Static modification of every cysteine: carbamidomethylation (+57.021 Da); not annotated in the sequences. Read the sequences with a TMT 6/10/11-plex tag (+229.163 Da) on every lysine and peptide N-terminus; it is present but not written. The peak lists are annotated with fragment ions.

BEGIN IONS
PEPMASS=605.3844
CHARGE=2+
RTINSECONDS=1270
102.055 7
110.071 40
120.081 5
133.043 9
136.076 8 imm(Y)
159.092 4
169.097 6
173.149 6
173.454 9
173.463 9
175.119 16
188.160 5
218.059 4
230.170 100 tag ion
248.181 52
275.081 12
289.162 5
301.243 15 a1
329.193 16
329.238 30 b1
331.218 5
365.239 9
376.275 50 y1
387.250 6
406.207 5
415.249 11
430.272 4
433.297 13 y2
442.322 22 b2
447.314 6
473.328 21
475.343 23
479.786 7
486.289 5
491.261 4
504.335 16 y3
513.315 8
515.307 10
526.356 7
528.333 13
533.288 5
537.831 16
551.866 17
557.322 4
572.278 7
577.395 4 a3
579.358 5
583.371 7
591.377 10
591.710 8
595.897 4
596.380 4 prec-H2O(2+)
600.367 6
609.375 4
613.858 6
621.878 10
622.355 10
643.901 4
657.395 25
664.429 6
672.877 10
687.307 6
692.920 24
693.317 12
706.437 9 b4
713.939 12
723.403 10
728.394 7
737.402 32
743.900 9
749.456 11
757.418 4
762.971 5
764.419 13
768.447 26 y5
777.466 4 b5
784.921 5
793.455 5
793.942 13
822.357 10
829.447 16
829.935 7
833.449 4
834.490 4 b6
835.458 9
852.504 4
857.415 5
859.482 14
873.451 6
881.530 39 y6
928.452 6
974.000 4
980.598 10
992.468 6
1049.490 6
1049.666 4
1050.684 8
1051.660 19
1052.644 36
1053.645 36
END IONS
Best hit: VLYTAGK (confidence 90%)
Mods: only the fixed ones
Formula: C51[13C]8H98N10[15N]2O14
Monoisotopic mass: 1208.7535 Da
Matched intensity: 28%
Bond coverage: 5 of 6
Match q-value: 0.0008
From protein: Intraflagellar transport protein 80 homolog (IFT80, Q9P2H3)
Position in protein: 162-168

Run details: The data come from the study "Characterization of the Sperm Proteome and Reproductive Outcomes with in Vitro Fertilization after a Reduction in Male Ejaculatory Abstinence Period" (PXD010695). Sample source (organism): Homo sapiens. The sample: material: sperm from semen; clinical group: normal. Protease used: trypsin. Tandem mass spectra were obtained on Orbitrap Fusion by means of HCD fragmentation.